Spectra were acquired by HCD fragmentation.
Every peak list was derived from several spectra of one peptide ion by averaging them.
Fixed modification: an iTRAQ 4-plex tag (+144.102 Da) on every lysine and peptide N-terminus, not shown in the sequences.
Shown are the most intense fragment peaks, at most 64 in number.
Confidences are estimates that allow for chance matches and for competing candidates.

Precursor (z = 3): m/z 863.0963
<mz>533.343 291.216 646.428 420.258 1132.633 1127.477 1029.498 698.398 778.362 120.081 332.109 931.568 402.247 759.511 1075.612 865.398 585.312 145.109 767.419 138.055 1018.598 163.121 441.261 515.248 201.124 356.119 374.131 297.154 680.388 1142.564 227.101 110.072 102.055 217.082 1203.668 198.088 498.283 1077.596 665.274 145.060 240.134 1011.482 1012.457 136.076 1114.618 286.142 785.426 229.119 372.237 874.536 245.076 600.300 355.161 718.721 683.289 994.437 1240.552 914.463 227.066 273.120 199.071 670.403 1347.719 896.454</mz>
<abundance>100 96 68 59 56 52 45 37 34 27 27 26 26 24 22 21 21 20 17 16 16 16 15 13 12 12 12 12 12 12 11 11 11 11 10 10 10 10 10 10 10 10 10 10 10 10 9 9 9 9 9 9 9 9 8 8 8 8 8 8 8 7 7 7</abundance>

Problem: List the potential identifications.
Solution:
1. LNS(ph)GSLSEDLGSAGGSGDIILEK 0.98

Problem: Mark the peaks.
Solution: {"y1": 291.216, "y2": 420.258, "y3": 533.343, "y4": 646.428, "y5": 759.511, "y6": 874.536, "y7": 931.568, "y8": 1018.598, "y9": 1075.612, "y10": 1132.633, "y11": 1203.668, "y13": 1347.719, "y17++": 896.454, "b2": 372.237, "b5": 683.289, "b8": 1012.457, "b9": 1127.477, "b10": 1240.552, "y2-H2O": 402.247, "y10-H2O": 1114.618, "b3-H3PO4": 441.261, "b4-H3PO4": 498.283, "b5-H3PO4": 585.312, "b5-H2O": 665.274, "b6-H3PO4": 698.398, "b6-H2O": 778.362, "b7-H3PO4": 785.426, "b7-H2O": 865.398, "b8-H3PO4": 914.463, "b8-H2O": 994.437, "b9-H3PO4": 1029.498, "int. GS": 145.060, "int. SE-H2O": 199.071, "int. SL": 201.124, "int. SE": 217.082, "int. ED-H2O": 227.066, "int. DL": 229.119, "int. ED": 245.076, "int. GSAG": 273.120, "int. DLG": 286.142, "int. SED": 332.109, "Imm-E": 102.055, "whole tag": 145.109}

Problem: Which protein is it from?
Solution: Histone-lysine N-methyltransferase EHMT2 (Ehmt2, Q9Z148), residues 283 to 305.

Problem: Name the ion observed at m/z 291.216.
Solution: That's y1 at m/z 291.216, in other words the last residue (K), charge 1+.

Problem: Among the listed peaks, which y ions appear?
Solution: y1, y2, y3, y4, y5, y6, y7, y8, y9, y10, y11, y13 and y17.

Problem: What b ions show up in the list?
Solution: b2, b5, b8, b9 and b10.